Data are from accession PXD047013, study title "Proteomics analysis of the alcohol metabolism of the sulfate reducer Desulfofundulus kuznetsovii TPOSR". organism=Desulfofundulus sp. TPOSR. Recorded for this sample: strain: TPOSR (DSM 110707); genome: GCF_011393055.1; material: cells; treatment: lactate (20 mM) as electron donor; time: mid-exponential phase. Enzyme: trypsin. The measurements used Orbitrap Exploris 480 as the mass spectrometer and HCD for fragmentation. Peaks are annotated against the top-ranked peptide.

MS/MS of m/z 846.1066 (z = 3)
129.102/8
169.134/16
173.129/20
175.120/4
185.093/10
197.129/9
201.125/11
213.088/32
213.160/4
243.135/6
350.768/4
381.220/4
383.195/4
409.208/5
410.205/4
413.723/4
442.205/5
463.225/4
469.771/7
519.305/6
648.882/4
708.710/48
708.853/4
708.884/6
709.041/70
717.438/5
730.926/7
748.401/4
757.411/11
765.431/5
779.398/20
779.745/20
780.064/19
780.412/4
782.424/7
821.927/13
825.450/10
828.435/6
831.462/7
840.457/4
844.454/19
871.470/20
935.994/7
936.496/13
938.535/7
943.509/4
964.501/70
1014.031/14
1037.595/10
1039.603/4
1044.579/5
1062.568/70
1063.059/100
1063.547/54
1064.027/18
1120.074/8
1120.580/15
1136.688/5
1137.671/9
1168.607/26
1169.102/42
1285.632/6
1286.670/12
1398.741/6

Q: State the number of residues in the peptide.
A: 23 residues.

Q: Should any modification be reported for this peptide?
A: No, none.

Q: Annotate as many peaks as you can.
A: 173.129 a_2, 175.120 y_1, 201.125 b_2, 383.195 PVGE internal, 409.208 PDPV internal, 748.401 y_13-H2O++, 757.411 y_13++, 779.398 y_21+++, 821.927 y_14++, 840.457 y_8, 871.470 y_15++, 935.994 y_16++, 936.496 y_16++ isotope, 964.501 y_17++, 1014.031 y_18++, 1062.568 y_19++, 1120.074 y_20++, 1120.580 y_20++ isotope, 1168.607 y_21++, 1169.102 y_21++ isotope

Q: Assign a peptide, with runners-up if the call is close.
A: SLPDPVGEVESMWLRPNGLQVGR
Chance of being right: 99%